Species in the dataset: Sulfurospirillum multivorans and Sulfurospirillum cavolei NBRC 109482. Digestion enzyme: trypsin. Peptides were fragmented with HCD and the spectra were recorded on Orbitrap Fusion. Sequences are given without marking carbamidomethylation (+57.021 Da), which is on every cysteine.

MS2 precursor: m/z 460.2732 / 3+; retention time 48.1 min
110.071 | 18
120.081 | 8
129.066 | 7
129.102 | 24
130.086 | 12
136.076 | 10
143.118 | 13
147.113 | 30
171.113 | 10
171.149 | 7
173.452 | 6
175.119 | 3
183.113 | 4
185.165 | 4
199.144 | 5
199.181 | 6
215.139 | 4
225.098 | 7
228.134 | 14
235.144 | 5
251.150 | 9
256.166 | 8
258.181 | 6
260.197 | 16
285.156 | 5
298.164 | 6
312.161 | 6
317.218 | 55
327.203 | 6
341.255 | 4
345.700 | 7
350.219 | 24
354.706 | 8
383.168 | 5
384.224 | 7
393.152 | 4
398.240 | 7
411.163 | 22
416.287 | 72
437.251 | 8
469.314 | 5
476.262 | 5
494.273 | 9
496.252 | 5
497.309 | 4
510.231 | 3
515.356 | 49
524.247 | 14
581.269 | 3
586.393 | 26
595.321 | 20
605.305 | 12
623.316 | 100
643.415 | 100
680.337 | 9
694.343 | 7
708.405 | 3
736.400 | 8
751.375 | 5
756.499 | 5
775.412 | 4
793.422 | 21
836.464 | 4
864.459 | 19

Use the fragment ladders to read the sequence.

The precursor, m/z 460.2732 with charge state 3+, has neutral mass 1377.798 Da.

y series, reading in from the C-terminus, initial value water plus a proton (19.018):
y1 147.113: +128.095 = K
y2 260.197: +113.084 = L/I
y3 317.218: +57.021 = G
y4 416.287: +99.069 = V
y5 515.356: +99.069 = V
y6 586.393: +71.037 = A
y7 643.415: +57.022 = G
y8 756.499: +113.084 = L/I
From the final y ion to the full peptide (MH+): 622.31 = a stretch of undetermined residues

From a start of one proton (1.007), the b ions read from the N-terminal end:
b ion 350.219: +349.212 = a stretch of undetermined residues
b ion 437.251: +87.032 = S
b ion 494.273: +57.022 = G
b ion 623.316: +129.043 = E
b ion 736.400: +113.084 = L/I
b ion 793.422: +57.022 = G
b ion 864.459: +71.037 = A

Sequence with mass gaps: [349.212 Da]SGELGAVVGLK. L = Leu or Ile.

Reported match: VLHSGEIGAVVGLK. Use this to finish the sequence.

349.212: VLH, 349.211 by calculation
Its calculated mass is 1377.798 Da, and the precursor gives 1377.798.

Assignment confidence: 99%
Interpreted peaks: 643.415: y7, 623.316: b6, 416.287: y4, 317.218: y3, 515.356: y5, 147.113: y1, 586.393: y6, 350.219: b3, 129.102: y1-H2O, 411.163: internal-HSGE, 793.422: b8, 595.321: a6, 864.459: b9, 110.071: Imm-H, 260.197: y2, 228.134: internal-GAV, 143.118: internal-IG-CO, 605.305: b6-H2O, 130.086: y1-NH3, 171.113: internal-IG, 494.273: b5, 251.150: internal-LH, 736.400: b7, 437.251: b4, 256.166: internal-VVG, 225.098: internal-HS, 129.066: internal-GA, 171.149: internal-VV-CO, 327.203: internal-GAVV, 312.161: b6++, 258.181: y5++, 199.144: internal-VV, 756.499: y8, 476.262: b5-H2O, 185.165: a2, 775.412: b8-H2O, 836.464: a9, 708.405: a7